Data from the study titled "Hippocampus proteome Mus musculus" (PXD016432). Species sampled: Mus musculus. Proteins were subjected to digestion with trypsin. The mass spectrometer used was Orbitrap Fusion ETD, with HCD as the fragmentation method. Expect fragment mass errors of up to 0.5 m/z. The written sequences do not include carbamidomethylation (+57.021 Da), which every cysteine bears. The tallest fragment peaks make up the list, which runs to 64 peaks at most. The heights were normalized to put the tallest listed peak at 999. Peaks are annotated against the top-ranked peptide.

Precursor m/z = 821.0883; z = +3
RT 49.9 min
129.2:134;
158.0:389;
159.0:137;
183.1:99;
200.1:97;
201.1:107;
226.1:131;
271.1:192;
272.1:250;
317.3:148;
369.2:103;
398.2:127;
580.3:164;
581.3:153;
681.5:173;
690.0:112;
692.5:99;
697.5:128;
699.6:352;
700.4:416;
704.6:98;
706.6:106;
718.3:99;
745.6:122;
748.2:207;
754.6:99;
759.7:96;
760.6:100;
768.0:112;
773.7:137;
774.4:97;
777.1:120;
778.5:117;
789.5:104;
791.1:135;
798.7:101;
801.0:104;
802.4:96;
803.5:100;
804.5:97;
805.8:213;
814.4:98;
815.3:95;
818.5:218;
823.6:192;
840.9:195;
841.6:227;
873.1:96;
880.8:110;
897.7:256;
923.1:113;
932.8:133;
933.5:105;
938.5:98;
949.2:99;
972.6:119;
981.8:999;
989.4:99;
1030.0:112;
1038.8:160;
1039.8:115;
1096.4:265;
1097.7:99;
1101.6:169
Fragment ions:
| m/z | ion |
|---|---|
| 129.2 | y1-H2O |
| 158.0 | b1 |
| 200.1 | y2-H2O |
| 201.1 | y2-NH3 |
| 271.1 | b2 |
| 317.3 | y3 |
| 369.2 | b3-NH3 |
| 398.2 | y4-H2O |
| 748.2 | y13^2 |
| 805.8 | b14^2 or y14^2 |
| 840.9 | y15^2 |
| 897.7 | y16^2 |
| 932.8 | y17^2 |
| 981.8 | y18^2 |
| 1038.8 | y19^2 |
| 1096.4 | y20^2 |
Sequence: (carb)-NIDNPAIADIYTEHAHQVVVAK 0.75; alternatively another sequence or form 0.25
Neutral mass: 2460.243 Da